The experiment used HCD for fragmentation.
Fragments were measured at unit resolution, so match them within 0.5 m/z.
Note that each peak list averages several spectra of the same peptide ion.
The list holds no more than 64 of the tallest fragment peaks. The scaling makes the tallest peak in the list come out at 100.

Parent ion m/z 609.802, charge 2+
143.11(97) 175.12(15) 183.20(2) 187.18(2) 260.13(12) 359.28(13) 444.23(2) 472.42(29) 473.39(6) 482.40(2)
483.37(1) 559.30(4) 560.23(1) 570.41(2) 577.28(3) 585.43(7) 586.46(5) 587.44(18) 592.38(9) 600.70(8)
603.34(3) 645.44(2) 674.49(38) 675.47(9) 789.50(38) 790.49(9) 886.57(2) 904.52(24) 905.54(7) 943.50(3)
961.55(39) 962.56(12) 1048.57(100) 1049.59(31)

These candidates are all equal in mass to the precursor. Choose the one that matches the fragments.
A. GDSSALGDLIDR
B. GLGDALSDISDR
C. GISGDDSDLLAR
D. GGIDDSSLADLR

Select C (GISGDDSDLLAR). How many b and y ions does each candidate match? 2 for A, 2 for B, 9 for C and 3 for D.

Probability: 99%
Ions assigned:
y10 1048.57
a2 143.11
y9 961.55
y6 674.49
y7 789.50
y10 isotope 1049.59
y4 472.42
y8 904.52
y5 587.44
y1 175.12
y3 359.28
y9 isotope 962.56
y7 isotope 790.49
y6 isotope 675.47
y8 isotope 905.54
y4 isotope 473.39
y9-H2O 943.50
y8-H2O 886.57
y5-NH3 570.41